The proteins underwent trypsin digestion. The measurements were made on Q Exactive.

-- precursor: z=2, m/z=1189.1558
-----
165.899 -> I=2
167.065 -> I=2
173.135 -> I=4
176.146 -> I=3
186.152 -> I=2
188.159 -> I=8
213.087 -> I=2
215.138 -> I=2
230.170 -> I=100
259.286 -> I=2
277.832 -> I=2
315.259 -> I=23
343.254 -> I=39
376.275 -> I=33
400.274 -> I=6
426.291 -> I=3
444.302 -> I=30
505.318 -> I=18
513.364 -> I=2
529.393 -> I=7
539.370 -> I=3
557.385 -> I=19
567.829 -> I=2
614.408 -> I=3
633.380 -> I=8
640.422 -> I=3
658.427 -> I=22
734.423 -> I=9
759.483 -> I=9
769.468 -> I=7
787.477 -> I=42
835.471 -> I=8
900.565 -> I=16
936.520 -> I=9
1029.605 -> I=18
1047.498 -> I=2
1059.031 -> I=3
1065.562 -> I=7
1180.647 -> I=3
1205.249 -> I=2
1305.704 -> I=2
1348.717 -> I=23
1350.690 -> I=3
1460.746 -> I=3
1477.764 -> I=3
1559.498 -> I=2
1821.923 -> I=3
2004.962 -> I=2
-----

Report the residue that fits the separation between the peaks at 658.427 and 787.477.
Here the gap is 129.050, a match for glutamate (E) with its residue mass of 129.043.

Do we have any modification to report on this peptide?
Yes, the peptide has a TMT 6/10/11-plex tag on the N-terminus and a TMT 6/10/11-plex tag on K17.

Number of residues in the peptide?
Length: 17 residues.

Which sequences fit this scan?
(tmt)-ITLTEIEPSVETTTQEK(tmt)
Confidence: almost certain, 99%
Could also be: n/a

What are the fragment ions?
215.138 → TL internal
230.170 → tag ion
315.259 → a1
343.254 → b1
376.275 → y1
426.291 → b2-H2O
444.302 → b2
505.318 → y2
529.393 → a3
539.370 → b3-H2O
557.385 → b3
633.380 → y3
640.422 → b4-H2O
658.427 → b4
734.423 → y4
759.483 → a5
769.468 → b5-H2O
787.477 → b5
835.471 → y5
900.565 → b6
936.520 → y6
1029.605 → b7
1065.562 → y7
1180.647 → precursor-NH3++
1348.717 → y10
1477.764 → y11

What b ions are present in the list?
b1, b2, b3, b4, b5, b6 and b7.

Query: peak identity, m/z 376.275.
The peak at m/z 376.275 is the ion y1, which here means the last residue (K), charge 1+.

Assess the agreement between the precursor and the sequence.
-3.0 ppm, based on a calculated m/z of 1189.1593.